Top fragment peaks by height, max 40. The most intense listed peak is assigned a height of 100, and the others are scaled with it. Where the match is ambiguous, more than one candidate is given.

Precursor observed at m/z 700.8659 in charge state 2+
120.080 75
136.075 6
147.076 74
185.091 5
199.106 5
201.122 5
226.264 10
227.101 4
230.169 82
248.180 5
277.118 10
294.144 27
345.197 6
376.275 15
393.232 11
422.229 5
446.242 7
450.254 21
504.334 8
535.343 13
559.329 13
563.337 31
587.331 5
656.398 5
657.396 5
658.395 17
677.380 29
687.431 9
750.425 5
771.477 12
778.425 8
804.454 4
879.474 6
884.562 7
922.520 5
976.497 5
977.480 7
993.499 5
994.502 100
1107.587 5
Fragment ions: 147.076 y1 +Q; 294.144 y2 +F; 393.232 b1 +(+229.16)-Y; 450.254 b2 +G; 563.337 b3 +I; 677.380 b4 +N; 778.425 b5 +T; 879.474 b6 +T; 994.502 b7 +D; 1107.587 b8 +I; 277.118 y2-NH3; 976.497 b7-H2O; 977.480 b7-NH3; 535.343 a3; 120.080 immonium F; 136.075 immonium Y; 230.169 intact tag
Proposed peptides: {"(+229.16)-YGINTTDIFQ": "99%"}
Formula: C61[13C]4H98N13[15N]O20; Calculated monoisotopic mass: 1399.7186 Da; Intensity explained: 75%; Cleavages seen: 9 of 9

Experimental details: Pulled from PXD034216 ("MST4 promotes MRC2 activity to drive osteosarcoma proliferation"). Species: Homo sapiens. Sample details: strain: SaOS-2; material: osteosarcoma cells; tmt mix: MST4 overexpression and empty vector control, three replicates each. Protein digestion was performed with trypsin. Instrument = Orbitrap Fusion; fragmentation = HCD.